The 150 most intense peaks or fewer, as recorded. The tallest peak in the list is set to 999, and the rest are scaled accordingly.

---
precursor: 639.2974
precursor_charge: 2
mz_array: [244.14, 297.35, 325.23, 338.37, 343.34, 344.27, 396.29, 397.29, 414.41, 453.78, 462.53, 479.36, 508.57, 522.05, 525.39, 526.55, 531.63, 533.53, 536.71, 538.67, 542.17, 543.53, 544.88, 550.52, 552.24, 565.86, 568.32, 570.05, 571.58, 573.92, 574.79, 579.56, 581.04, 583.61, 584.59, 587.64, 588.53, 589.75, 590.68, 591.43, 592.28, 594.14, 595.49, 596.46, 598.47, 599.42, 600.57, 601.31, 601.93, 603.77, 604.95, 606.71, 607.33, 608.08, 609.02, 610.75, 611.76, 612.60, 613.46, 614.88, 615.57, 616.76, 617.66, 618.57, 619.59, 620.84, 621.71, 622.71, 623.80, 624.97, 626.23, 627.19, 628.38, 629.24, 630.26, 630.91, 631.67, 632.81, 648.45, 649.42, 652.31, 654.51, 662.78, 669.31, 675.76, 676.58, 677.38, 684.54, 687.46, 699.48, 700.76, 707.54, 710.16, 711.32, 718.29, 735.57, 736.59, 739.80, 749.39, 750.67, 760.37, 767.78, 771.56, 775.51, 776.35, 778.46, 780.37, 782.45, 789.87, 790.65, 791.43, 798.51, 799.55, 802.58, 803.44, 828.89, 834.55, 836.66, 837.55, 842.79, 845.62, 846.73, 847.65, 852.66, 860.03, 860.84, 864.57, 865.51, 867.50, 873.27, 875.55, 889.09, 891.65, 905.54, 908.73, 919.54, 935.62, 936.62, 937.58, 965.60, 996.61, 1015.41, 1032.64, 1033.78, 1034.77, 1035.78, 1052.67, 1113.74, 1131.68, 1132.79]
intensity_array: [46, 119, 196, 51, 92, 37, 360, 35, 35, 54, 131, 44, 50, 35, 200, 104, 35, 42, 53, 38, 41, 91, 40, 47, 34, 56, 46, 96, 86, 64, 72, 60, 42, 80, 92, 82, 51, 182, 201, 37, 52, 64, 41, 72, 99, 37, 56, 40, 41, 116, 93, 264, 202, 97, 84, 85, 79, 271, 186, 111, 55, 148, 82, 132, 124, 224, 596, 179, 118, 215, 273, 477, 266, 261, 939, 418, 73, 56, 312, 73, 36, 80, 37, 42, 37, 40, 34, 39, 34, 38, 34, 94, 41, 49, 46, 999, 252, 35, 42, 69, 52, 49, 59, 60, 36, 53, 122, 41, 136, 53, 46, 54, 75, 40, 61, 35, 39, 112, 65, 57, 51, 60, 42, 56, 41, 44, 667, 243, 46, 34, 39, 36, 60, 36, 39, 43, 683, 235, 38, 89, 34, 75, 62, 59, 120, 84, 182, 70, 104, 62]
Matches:
1. ENVAESGESEVK [99%]
Formula: C51H84N14O24
Monoisotopic mass: 1276.5783 Da
Matched intensity: 34%
Bond coverage: 8 of 11
Protein: Uncharacterized protein (SELMODRAFT_443333, D8S0I6)
Location: 380-391
Organism: Selaginella moellendorffii
Interpreted peaks: {"462.53": "y4", "591.43": "y5", "648.45": "y6", "735.57": "y7", "864.57": "y8", "935.62": "y9", "1034.77": "y10", "244.14": "b2", "343.34": "b3", "414.41": "b4", "543.53": "b5", "687.46": "b7", "1032.64": "b10", "396.29": "b4-H2O", "525.39": "b5-H2O", "798.51": "b8-H2O", "1131.68": "b11 or y11-NH3", "630.26": "prec-H2O(2+)", "649.42": "y6+i", "736.59": "y7+i", "865.51": "y8+i", "936.62": "y9+i", "1035.78": "y10+i"}

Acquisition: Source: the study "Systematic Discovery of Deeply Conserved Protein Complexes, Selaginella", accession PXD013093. Source species: Selaginella moellendorffii. Conditions of this sample: run type: fraction series; material: green tissue; extract: native protein extract, size exclusion chromatography; fraction: SEC fraction 06. The peptides come from proteins digested with trypsin. Mass spectrometer used: Orbitrap Fusion Lumos. Fragment tolerance: 0.5 m/z.